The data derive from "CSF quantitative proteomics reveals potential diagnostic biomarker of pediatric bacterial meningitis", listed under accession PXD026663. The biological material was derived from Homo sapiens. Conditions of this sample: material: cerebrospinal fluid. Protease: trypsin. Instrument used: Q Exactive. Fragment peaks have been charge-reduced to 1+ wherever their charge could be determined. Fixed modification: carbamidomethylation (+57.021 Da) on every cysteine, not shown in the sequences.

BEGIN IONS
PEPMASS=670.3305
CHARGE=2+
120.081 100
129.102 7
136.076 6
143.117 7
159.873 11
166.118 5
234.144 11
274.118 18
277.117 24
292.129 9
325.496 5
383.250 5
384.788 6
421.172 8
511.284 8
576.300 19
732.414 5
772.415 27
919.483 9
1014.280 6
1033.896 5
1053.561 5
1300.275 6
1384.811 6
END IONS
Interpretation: GSFEFPVGDAVSK, 0.90
Precursor error: +0.6 ppm
Matched intensity: 73%
Bonds covered: 5 of 12
Assignments: 120.08: imm F | 129.10: y1-H2O | 234.14: y2 | 274.12: b3-H2O | 277.12: int. FE | 292.13: b3 | 421.17: b4 | 576.30: y6 | 772.42: y8 | 919.48: y9